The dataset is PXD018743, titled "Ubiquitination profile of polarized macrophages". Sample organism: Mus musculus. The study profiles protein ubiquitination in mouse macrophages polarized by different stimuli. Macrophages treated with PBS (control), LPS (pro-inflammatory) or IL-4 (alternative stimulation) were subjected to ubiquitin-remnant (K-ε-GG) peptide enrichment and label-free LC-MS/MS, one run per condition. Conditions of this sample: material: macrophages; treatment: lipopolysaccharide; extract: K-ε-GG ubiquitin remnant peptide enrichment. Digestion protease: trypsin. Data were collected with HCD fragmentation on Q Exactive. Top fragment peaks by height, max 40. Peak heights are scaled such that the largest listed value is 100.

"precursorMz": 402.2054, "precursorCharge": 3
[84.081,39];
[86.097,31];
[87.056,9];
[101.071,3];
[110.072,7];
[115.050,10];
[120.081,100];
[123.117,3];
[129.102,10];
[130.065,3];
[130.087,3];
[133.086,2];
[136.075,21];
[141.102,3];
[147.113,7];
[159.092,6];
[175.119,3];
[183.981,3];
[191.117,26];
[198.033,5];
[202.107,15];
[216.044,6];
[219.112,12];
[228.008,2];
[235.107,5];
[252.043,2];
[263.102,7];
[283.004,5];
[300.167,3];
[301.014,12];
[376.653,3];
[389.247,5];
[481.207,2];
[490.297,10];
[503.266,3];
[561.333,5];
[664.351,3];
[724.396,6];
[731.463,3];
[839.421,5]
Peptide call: FAFDYATK[+114.0429]K
Confidence: 99%
Alternative assignments: none in contention
Molecular formula: C57H81N13O16
Monoisotopic mass: 1203.5924 Da
Bond coverage: 7 of 8
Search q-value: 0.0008
Protein match: Isocitrate dehydrogenase [NAD] subunit, mitochondrial (Idh3b, Q91VA7)
Taxon: Mus musculus
Order taken from the database: F1-A2
Peak labels:
- K-NH3 immonium, 84.081
- F immonium, 120.081
- y(1)-H2O, 129.102
- y(1)-NH3, 130.087
- Y immonium, 136.075
- y(1), 147.113
- a(2), 191.117
- b(2), 219.112
- internal-YA, 235.107
- internal-FD, 263.102
- y(2), 389.247
- b(4), 481.207
- y(3), 490.297
- y(4), 561.333
- y(5), 724.396
- y(6), 839.421